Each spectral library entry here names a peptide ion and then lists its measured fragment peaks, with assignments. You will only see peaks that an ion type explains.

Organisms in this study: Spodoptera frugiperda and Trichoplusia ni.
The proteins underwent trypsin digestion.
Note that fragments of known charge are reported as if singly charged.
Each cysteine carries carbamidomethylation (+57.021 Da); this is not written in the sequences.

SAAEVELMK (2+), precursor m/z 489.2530
1) m/z = 129.102 int = 17 ion = y1-H2O+
2) m/z = 130.086 int = 5 ion = y1-NH3+
3) m/z = 131.082 int = 86 ion = a2+
4) m/z = 147.112 int = 16 ion = y1+
5) m/z = 159.077 int = 60 ion = b2+
6) m/z = 173.092 int = 6 ion = internal-AE-CO
7) m/z = 201.087 int = 12 ion = internal-AE
8) m/z = 212.103 int = 4 ion = b3-H2O+
9) m/z = 229.118 int = 5 ion = internal-EV
10) m/z = 230.114 int = 15 ion = b3+
11) m/z = 278.154 int = 20 ion = y2+
12) m/z = 342.203 int = 8 ion = internal-VEL
13) m/z = 358.159 int = 4 ion = internal-EVE
14) m/z = 391.237 int = 18 ion = y3+
15) m/z = 429.198 int = 7 ion = internal-AEVE
16) m/z = 520.284 int = 13 ion = y4+
17) m/z = 619.351 int = 42 ion = y5+
18) m/z = 748.395 int = 38 ion = y6+
19) m/z = 819.428 int = 100 ion = y7+
Confidence: very high

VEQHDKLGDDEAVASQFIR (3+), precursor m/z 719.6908
1) m/z = 120.081 int = 2 ion = imm(F)
2) m/z = 175.119 int = 4 ion = y1+
3) m/z = 201.124 int = 12 ion = a2+
4) m/z = 229.119 int = 8 ion = b2+
5) m/z = 435.271 int = 4 ion = y3+
6) m/z = 511.751 int = 3 ion = b9++
7) m/z = 563.329 int = 3 ion = y4+
8) m/z = 609.261 int = 3 ion = b5+
9) m/z = 633.788 int = 9 ion = b11++
10) m/z = 650.362 int = 41 ion = y5+
11) m/z = 660.288 int = 3 ion = b12-H2O++
12) m/z = 721.401 int = 100 ion = y6+
13) m/z = 820.469 int = 41 ion = y7+
14) m/z = 850.439 int = 4 ion = b7+
15) m/z = 891.508 int = 20 ion = y8+
16) m/z = 956.471 int = 9 ion = y17-NH3++
17) m/z = 1020.544 int = 3 ion = y9+
18) m/z = 1137.514 int = 9 ion = b10+
19) m/z = 1307.630 int = 10 ion = y12+
20) m/z = 1309.604 int = 17 ion = a12+
21) m/z = 1337.596 int = 7 ion = b12+
Confidence: very high

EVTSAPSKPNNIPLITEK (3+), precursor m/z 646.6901
1) m/z = 129.102 int = 18 ion = y1-H2O+
2) m/z = 147.113 int = 7 ion = y1+
3) m/z = 161.092 int = 4 ion = internal-TS-CO
4) m/z = 171.077 int = 7 ion = internal-TS-H2O
5) m/z = 185.093 int = 4 ion = internal-PS
6) m/z = 189.087 int = 2 ion = internal-TS
7) m/z = 201.124 int = 52 ion = a2+
8) m/z = 211.108 int = 9 ion = b2-H2O+
9) m/z = 211.144 int = 5 ion = internal-IP
10) m/z = 216.134 int = 10 ion = internal-SK
11) m/z = 229.118 int = 17 ion = b2+
12) m/z = 258.145 int = 2 ion = y2-H2O+
13) m/z = 276.156 int = 5 ion = y2+
14) m/z = 295.177 int = 2 ion = internal-PSK-H2O
15) m/z = 312.156 int = 14 ion = b3-H2O+
16) m/z = 313.188 int = 28 ion = internal-PSK
17) m/z = 324.229 int = 2 ion = internal-IPL
18) m/z = 326.144 int = 2 ion = internal-PNN
19) m/z = 330.165 int = 2 ion = b3+
20) m/z = 377.203 int = 21 ion = y3+
21) m/z = 384.226 int = 2 ion = internal-APSK
22) m/z = 399.189 int = 7 ion = b4-H2O+
23) m/z = 439.233 int = 5 ion = internal-PNNI
24) m/z = 470.220 int = 1 ion = b5-H2O+
25) m/z = 490.288 int = 7 ion = y4+
26) m/z = 554.321 int = 2 ion = internal-PLITE
27) m/z = 569.829 int = 4 ion = y10++
28) m/z = 603.375 int = 2 ion = y5+
29) m/z = 638.328 int = 8 ion = internal-PSKPNN
30) m/z = 677.397 int = 2 ion = y12++
31) m/z = 682.420 int = 2 ion = y6-H2O+
32) m/z = 700.425 int = 71 ion = y6+
33) m/z = 846.973 int = 6 ion = y16-NH3++
34) m/z = 927.551 int = 2 ion = y8+
35) m/z = 1011.521 int = 1 ion = b10+
36) m/z = 1107.537 int = 2 ion = b11-H2O+
37) m/z = 1121.615 int = 4 ion = y10-NH3+
38) m/z = 1138.647 int = 86 ion = y10+
39) m/z = 1266.744 int = 14 ion = y11+
40) m/z = 1432.803 int = 6 ion = y13-H2O+
41) m/z = 1450.829 int = 100 ion = y13+
42) m/z = 1521.864 int = 26 ion = y14+
43) m/z = 1608.891 int = 25 ion = y15+
44) m/z = 1709.945 int = 49 ion = y16+
Confidence: very high